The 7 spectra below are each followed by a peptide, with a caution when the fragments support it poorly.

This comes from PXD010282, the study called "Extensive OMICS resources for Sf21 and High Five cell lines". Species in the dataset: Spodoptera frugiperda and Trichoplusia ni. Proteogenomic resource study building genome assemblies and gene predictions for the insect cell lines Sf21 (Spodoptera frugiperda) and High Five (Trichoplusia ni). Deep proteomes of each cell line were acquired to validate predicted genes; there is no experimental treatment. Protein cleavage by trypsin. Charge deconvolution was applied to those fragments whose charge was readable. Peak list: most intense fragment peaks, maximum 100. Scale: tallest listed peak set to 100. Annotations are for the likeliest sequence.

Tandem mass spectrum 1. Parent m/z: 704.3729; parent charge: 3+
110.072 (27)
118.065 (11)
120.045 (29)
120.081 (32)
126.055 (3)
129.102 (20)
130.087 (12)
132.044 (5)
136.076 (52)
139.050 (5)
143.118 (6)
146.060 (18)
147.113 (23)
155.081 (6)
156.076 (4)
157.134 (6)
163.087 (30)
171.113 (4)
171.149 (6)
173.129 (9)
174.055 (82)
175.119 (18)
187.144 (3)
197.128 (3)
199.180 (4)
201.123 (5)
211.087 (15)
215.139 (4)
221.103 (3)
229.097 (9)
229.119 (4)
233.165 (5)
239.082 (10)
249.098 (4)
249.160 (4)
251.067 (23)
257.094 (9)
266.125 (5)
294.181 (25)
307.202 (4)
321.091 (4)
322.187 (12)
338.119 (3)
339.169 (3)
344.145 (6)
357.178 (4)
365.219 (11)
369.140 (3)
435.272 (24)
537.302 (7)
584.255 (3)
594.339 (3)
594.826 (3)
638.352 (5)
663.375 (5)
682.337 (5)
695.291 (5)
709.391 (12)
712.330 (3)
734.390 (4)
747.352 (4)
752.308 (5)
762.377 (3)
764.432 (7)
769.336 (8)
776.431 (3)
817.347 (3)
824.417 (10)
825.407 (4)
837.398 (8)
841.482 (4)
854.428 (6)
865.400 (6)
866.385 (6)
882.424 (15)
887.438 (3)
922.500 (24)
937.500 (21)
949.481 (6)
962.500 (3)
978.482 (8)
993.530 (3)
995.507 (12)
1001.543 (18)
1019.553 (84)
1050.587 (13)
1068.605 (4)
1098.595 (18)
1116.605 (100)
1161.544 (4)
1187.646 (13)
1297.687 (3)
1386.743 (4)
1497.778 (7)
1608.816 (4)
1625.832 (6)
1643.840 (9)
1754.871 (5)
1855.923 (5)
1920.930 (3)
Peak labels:
* 175.119 = y(1) +R
* 322.187 = y(2) +F
* 435.272 = y(3) +L
* 764.432 = y(6) +TID
* 922.500 = y(8) +GT
* 1019.553 = y(9) +P
* 1116.605 = y(10) +P
* 584.255 = b(4)
* 769.336 = b(6) +QG
* 882.424 = b(7) +L
* 995.507 = b(8) +L
* 1001.543 = y(9)-H2O
* 1098.595 = y(10)-H2O
* 695.291 = b(5)-NH3
* 752.308 = b(6)-NH3
* 865.400 = b(7)-NH3
* 978.482 = b(8)-NH3
* 163.087 = a(1)
* 854.428 = a(7)
* 143.118 = GL-CO internal
* 155.081 = PG internal
* 171.113 = GL internal
* 187.144 = TI-CO internal
* 197.128 = TI-H2O internal
* 201.123 = ID-CO internal
* 215.139 = TI internal
* 229.119 = ID internal
* 266.125 = QH internal
* 357.178 = PGTT internal
* 365.219 = LPPG internal
* 110.072 = imm. H
* 120.081 = imm. F
Candidate: W[Trp->Kynurenin]QQHQGLLPPGTTIDLFR (confidence 0.90)
PTMs: oxidation to kynurenine on W1
Explained intensity: 45%
Bond coverage: 10 of 17

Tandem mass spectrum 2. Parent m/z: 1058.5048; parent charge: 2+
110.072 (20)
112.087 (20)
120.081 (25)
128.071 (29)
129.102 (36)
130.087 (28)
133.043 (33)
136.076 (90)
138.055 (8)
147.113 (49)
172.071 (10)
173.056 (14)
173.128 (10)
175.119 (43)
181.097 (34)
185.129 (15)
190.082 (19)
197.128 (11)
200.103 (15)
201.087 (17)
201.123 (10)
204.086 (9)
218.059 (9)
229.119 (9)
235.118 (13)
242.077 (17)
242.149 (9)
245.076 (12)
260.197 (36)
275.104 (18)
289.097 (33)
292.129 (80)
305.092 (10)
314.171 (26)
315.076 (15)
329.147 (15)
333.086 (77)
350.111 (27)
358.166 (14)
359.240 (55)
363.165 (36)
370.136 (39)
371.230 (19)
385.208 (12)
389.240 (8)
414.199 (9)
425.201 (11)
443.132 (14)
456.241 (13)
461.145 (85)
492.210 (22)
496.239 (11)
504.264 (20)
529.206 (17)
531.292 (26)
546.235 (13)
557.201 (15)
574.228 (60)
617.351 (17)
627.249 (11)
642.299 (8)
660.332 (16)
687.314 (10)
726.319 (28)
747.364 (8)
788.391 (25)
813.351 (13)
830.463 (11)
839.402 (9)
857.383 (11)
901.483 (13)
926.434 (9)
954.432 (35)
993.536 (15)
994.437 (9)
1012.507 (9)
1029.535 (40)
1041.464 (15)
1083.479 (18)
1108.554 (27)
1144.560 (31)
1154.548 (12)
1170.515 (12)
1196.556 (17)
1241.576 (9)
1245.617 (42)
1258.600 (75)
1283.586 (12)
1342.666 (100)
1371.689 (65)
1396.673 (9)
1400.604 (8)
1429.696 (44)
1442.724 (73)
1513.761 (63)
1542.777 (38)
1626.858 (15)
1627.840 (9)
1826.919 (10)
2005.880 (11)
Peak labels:
* 147.113 = y(1) +K
* 260.197 = y(2) +I
* 389.240 = y(3) +E
* 504.264 = y(4) +D
* 617.351 = y(5) +L
* 830.463 = y(7) +NV
* 1108.554 = y(9) +DY
* 1245.617 = y(10) +H
* 1342.666 = y(11) +P
* 1429.696 = y(12) +S
* 1542.777 = y(13) +L
* 173.056 = b(2) +N[Deamidated]G
* 333.086 = b(3) +C[Carbamidomethyl]
* 461.145 = b(4) +Q
* 574.228 = b(5) +I
* 687.314 = b(6) +L
* 129.102 = y(1)-H2O
* 130.087 = y(1)-NH3
* 371.230 = y(3)-H2O
* 315.076 = b(3)-H2O
* 443.132 = b(4)-H2O
* 557.201 = b(5)-NH3
* 305.092 = a(3)
* 546.235 = a(5)
* 358.166 = LDE internal
* 492.210 = DYNV internal
* 627.249 = PHDYN internal
* 726.319 = PHDYNV internal
* 110.072 = imm. H
* 133.043 = imm. C(cam)
* 136.076 = imm. Y
Candidate: N[Deamidated]GC[Carbamidomethyl]QILSPHDYNVLDEIK (confidence 0.95)
PTMs: deamidation on N1 and carbamidomethylation on C3
Explained intensity: 41%
Bond coverage: 14 of 17

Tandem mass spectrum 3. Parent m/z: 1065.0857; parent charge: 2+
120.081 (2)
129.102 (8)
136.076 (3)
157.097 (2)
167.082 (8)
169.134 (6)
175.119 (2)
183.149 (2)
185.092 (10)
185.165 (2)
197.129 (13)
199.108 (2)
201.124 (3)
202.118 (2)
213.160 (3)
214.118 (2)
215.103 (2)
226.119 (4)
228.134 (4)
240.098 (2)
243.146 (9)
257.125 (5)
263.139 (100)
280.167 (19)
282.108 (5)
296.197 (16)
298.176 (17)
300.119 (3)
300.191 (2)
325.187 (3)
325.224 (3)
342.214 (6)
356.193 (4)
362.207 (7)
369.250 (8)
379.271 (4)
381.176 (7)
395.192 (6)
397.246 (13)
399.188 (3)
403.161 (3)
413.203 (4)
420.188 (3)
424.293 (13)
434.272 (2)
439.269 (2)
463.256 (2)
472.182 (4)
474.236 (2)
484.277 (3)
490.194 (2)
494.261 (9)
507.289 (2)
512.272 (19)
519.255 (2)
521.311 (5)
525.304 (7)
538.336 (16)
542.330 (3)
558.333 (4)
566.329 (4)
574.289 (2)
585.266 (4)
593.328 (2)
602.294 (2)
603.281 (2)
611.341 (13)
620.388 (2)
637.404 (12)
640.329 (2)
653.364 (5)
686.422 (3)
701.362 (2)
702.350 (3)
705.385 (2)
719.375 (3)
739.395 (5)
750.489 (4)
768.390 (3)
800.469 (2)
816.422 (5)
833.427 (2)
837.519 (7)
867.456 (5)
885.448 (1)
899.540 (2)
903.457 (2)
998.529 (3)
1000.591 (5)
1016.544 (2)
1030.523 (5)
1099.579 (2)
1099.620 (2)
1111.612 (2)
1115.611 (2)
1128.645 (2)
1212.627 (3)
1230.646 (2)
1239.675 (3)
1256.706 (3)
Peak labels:
* 263.139 = y(2) +PF
* 362.207 = y(3) +V
* 558.333 = y(5) +PV
* 686.422 = y(6) +K
* 800.469 = y(7) +N
* 899.540 = y(8) +V
* 215.103 = b(2) +VD
* 399.188 = b(4) +PS
* 512.272 = b(5) +L
* 611.341 = b(6) +V
* 739.395 = b(7) +Q
* 867.456 = b(8) +Q
* 1030.523 = b(9) +Y
* 1230.646 = b(11) +SI
* 381.176 = b(4)-H2O
* 494.261 = b(5)-H2O
* 593.328 = b(6)-H2O
* 1212.627 = b(11)-H2O
* 484.277 = a(5)
* 280.167 = PSL-H2O internal
* 282.108 = DPS-H2O internal
* 296.197 = PVV internal
* 298.176 = PSL internal
* 300.119 = DPS internal
* 300.191 = SLV internal
* 325.224 = KPV internal
* 342.214 = VNK internal
* 356.193 = VQQ internal
* 397.246 = PSLV internal
* 413.203 = DPSL internal
* 420.188 = QQY internal
* 424.293 = KPVV internal
* 439.269 = VNKP internal
* 463.256 = YSIV internal
* 519.255 = VQQY internal
* 525.304 = PSLVQ internal
* 653.364 = PSLVQQ internal
* 120.081 = imm. F
* 136.076 = imm. Y
Candidate: VDPSLVQQYSIVNKPVVPF (confidence 0.99)
PTMs: none
Explained intensity: 58%
Bond coverage: 13 of 18

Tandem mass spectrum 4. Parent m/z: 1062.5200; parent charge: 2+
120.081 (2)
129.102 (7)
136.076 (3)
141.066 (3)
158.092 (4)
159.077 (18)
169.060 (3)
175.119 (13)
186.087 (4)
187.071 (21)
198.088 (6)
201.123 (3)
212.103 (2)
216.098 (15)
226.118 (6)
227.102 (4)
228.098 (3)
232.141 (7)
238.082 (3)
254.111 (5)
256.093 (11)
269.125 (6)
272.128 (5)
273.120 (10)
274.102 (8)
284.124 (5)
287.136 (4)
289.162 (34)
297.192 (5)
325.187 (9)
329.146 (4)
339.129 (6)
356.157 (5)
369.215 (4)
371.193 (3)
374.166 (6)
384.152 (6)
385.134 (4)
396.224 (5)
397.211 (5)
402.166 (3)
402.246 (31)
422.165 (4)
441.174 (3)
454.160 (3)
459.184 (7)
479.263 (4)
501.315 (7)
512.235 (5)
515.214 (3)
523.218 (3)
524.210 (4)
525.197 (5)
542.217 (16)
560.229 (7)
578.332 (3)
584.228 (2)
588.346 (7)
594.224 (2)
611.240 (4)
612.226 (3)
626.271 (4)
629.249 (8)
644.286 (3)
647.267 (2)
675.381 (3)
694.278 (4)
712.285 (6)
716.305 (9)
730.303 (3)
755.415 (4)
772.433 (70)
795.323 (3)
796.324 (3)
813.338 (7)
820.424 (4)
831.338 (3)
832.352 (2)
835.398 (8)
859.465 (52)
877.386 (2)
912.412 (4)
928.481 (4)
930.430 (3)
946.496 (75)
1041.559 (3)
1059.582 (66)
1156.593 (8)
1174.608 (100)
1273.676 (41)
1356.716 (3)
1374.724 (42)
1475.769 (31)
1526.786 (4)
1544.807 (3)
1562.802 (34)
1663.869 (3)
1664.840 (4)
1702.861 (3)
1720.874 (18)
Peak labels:
* 175.119 = y(1) +R
* 232.141 = y(2) +G
* 289.162 = y(3) +G
* 402.246 = y(4) +L
* 501.315 = y(5) +V
* 588.346 = y(6) +S
* 675.381 = y(7) +S
* 772.433 = y(8) +P
* 859.465 = y(9) +S
* 946.496 = y(10) +S
* 1059.582 = y(11) +L
* 1174.608 = y(12) +D
* 1273.676 = y(13) +V
* 1374.724 = y(14) +T
* 1475.769 = y(15) +T
* 1562.802 = y(16) +S
* 1720.874 = y(18) +GT
* 187.071 = b(2) +DA
* 274.102 = b(3) +S
* 402.166 = b(4) +Q
* 459.184 = b(5) +G
* 560.229 = b(6) +T
* 647.267 = b(7) +S
* 158.092 = y(1)-NH3
* 928.481 = y(10)-H2O
* 1156.593 = y(12)-H2O
* 1356.716 = y(14)-H2O
* 1544.807 = y(16)-H2O
* 1702.861 = y(18)-H2O
* 169.060 = b(2)-H2O
* 256.093 = b(3)-H2O
* 384.152 = b(4)-H2O
* 385.134 = b(4)-NH3
* 441.174 = b(5)-H2O
* 542.217 = b(6)-H2O
* 629.249 = b(7)-H2O
* 730.303 = b(8)-H2O
* 159.077 = a(2)
* 374.166 = a(4)
* 186.087 = QG internal
* 198.088 = SQ-H2O internal
* 201.123 = TV internal
* 216.098 = SQ internal
* 254.111 = SSP-H2O internal
* 269.125 = ASQ-H2O internal
* 272.128 = SSP internal
* 273.120 = SQG internal
* 287.136 = ASQ internal
* 371.193 = PSSV internal
Candidate: DASQGTSTTVDLSSPSSVLGGR isolated at M+2 (confidence 0.99)
PTMs: none
Explained intensity: 80%
Bond coverage: 20 of 21

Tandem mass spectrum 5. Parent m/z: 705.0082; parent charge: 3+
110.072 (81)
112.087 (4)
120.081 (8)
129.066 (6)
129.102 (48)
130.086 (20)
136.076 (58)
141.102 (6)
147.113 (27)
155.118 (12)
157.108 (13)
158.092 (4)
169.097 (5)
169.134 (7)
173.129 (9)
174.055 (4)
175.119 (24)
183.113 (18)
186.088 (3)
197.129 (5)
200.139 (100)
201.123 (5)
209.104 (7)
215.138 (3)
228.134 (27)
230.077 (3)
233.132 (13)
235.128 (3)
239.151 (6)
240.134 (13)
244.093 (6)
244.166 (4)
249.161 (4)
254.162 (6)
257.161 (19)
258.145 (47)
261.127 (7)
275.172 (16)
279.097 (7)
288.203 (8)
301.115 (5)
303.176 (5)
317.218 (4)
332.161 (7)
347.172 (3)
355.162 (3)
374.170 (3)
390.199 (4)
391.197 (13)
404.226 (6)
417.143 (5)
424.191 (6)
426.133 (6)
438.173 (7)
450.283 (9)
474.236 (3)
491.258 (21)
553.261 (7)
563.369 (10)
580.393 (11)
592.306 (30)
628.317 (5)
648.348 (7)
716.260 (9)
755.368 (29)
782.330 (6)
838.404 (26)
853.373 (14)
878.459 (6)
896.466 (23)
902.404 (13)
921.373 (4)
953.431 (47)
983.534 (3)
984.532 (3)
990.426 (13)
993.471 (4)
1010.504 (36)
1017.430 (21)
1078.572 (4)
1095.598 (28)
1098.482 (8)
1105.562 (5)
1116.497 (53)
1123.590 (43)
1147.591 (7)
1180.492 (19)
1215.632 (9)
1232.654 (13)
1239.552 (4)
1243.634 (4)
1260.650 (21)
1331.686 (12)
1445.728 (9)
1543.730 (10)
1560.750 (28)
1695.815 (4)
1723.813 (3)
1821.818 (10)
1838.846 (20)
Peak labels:
* 147.113 = y(1) +K
* 275.172 = y(2) +Q
* 390.199 = y(3) +D
* 553.261 = y(4) +Y
* 782.330 = y(6) +ND
* 853.373 = y(7) +A
* 990.426 = y(8) +H
* 254.162 = b(2) +RP
* 450.283 = b(4) +PV
* 563.369 = b(5) +I
* 896.466 = b(7) +W[Dioxidation]D
* 1010.504 = b(8) +N
* 1123.590 = b(9) +L
* 1260.650 = b(10) +H
* 1331.686 = b(11) +A
* 1445.728 = b(12) +N
* 1560.750 = b(13) +D
* 1723.813 = b(14) +Y
* 1838.846 = b(15) +D
* 129.102 = y(1)-H2O
* 130.086 = y(1)-NH3
* 257.161 = y(2)-H2O
* 258.145 = y(2)-NH3
* 878.459 = b(7)-H2O
* 993.471 = b(8)-NH3
* 1243.634 = b(10)-NH3
* 1543.730 = b(13)-NH3
* 1821.818 = b(15)-NH3
* 1095.598 = a(9)
* 1232.654 = a(10)
* 1695.815 = a(14)
* 301.115 = AND internal
* 438.173 = HAND internal
* 110.072 = imm. H
* 112.087 = imm. R-NH3
* 136.076 = imm. Y
Candidate: RPPVIW[Dioxidation]DNLHANDYDQK (confidence 0.85)
PTMs: dioxidation on W6
Explained intensity: 47%
Bond coverage: 13 of 16

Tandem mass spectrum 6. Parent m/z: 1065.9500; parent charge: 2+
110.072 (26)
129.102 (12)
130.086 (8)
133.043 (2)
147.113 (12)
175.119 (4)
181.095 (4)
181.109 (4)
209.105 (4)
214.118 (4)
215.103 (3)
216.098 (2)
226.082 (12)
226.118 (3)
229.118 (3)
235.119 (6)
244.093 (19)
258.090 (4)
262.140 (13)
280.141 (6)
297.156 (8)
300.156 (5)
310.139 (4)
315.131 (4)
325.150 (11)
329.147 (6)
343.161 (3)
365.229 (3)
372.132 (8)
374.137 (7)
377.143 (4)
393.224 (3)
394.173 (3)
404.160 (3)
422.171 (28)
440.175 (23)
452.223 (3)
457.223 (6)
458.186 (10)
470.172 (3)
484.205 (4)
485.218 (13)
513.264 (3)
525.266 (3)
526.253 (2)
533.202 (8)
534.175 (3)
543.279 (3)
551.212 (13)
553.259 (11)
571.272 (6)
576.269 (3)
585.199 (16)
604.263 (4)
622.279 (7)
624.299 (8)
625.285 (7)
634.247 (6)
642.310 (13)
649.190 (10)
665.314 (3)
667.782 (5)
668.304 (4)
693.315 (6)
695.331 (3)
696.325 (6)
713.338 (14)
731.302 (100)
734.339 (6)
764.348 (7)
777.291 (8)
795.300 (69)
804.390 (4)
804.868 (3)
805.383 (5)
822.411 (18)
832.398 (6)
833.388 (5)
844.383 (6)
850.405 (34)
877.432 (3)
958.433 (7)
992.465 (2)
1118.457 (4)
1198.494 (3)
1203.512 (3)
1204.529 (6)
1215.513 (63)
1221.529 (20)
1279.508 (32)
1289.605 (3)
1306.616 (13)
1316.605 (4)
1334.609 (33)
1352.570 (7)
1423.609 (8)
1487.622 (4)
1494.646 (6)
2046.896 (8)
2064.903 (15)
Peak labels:
* 147.113 = y(1) +K
* 262.140 = y(2) +D
* 422.171 = y(3) +C[Carbamidomethyl]
* 551.212 = y(4) +E
* 795.300 = y(6) +PM[Oxidation]
* 1279.508 = y(10)
* 244.093 = b(2) +EN
* 343.161 = b(3) +V
* 458.186 = b(4) +D
* 571.272 = b(5) +L
* 642.310 = b(6) +A
* 713.338 = b(7) +A
* 850.405 = b(8) +H
* 1221.529 = b(11) +PC[Carbamidomethyl]N
* 1334.609 = b(12) +I
* 129.102 = y(1)-H2O
* 130.086 = y(1)-NH3
* 404.160 = y(3)-H2O
* 533.202 = y(4)-H2O
* 634.247 = y(5)-CH4SO
* 731.302 = y(6)-CH4SO
* 777.291 = y(6)-H2O
* 844.383 = y(7)-CH4SO
* 958.433 = y(8)-CH4SO
* 1118.457 = y(9)-CH4SO
* 1215.513 = y(10)-CH4SO
* 1352.570 = y(11)-CH4SO
* 1423.609 = y(12)-CH4SO
* 1494.646 = y(13)-CH4SO
* 226.082 = b(2)-H2O
* 325.150 = b(3)-H2O
* 440.175 = b(4)-H2O
* 553.259 = b(5)-H2O
* 624.299 = b(6)-H2O
* 625.285 = b(6)-NH3
* 695.331 = b(7)-H2O
* 696.325 = b(7)-NH3
* 832.398 = b(8)-H2O
* 1203.512 = b(11)-H2O
* 1316.605 = b(12)-H2O
* 216.098 = a(2)
* 543.279 = a(5)
* 822.411 = a(8)
* 1306.616 = a(12)
* 181.109 = AH-CO internal
* 209.105 = AH internal
* 214.118 = NV internal
* 215.103 = VD internal
* 229.118 = DL internal
* 235.119 = HP internal
* 258.090 = PC[Carbamidomethyl] internal
* 280.141 = AAH internal
* 300.156 = DLA internal
* 329.147 = NVD internal
* 372.132 = PC[Carbamidomethyl]N internal
* 374.137 = PM[Oxidation]E internal
* 393.224 = LAAH internal
* 485.218 = PC[Carbamidomethyl]NI internal
* 534.175 = PM[Oxidation]EC[Carbamidomethyl] internal
* 649.190 = PM[Oxidation]EC[Carbamidomethyl]D internal
* 110.072 = imm. H
* 133.043 = imm. C(cam)
* 833.388 = b(8)-H2O M+1
* 1204.529 = b(11)-H2O M+1
Candidate: ENVDLAAHPC[Carbamidomethyl]NIPM[Oxidation]EC[Carbamidomethyl]DK isolated at M+2 (confidence 0.80); alternatively ENVDLAAHPC[Carbamidomethyl]NIP[Oxidation]MEC[Carbamidomethyl]DK isolated at M+2 (confidence 0.10)
The site of the modification is ambiguous.

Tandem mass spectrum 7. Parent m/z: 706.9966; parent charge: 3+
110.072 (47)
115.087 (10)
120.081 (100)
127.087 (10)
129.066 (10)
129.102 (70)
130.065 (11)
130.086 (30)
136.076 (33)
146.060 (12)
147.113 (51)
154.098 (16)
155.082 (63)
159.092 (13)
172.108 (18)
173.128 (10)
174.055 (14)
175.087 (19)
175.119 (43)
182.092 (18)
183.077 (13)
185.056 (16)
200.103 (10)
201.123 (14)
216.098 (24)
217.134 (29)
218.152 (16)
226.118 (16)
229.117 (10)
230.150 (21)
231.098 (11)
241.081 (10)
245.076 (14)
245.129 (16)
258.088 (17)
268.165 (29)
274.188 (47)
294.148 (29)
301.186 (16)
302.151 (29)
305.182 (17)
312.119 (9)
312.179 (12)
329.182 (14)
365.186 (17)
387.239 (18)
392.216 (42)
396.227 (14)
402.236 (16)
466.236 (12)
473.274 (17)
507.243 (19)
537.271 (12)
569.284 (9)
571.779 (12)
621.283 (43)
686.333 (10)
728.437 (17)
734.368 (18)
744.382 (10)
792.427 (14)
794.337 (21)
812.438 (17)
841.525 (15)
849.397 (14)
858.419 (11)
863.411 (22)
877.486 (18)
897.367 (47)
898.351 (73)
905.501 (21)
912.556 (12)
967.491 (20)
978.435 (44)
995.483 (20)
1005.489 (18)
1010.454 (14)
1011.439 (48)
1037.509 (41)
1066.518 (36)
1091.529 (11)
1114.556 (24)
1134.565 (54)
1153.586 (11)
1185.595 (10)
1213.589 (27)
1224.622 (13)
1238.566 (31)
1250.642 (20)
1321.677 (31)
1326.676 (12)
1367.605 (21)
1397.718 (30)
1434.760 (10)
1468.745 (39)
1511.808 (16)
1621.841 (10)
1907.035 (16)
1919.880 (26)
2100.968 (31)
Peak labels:
* 147.113 = y(1) +K
* 218.152 = y(2) +A
* 305.182 = y(3) +S
* 392.216 = y(4) +S
* 507.243 = y(5) +N[Deamidated]
* 621.283 = y(6) +N
* 734.368 = y(7) +L
* 863.411 = y(8) +E
* 978.435 = y(9) +D
* 1091.529 = y(10) +L
* 1919.880 = y(17)
* 200.103 = b(2) +QA
* 129.102 = y(1)-H2O
* 130.086 = y(1)-NH3
* 201.123 = y(2)-NH3
* 182.092 = b(2)-H2O
* 183.077 = b(2)-NH3
* 312.119 = b(3)-NH3
* 897.367 = b(8)-H2O
* 898.351 = b(8)-NH3
* 1010.454 = b(9)-H2O
* 1011.439 = b(9)-NH3
* 1238.566 = b(11)-H2O
* 1367.605 = b(12)-H2O
* 172.108 = a(2)
Candidate: QAEAERDDLLDELNN[Deamidated]SSAK (confidence 0.95)
PTMs: deamidation on N15
Explained intensity: 32%
Bond coverage: 11 of 18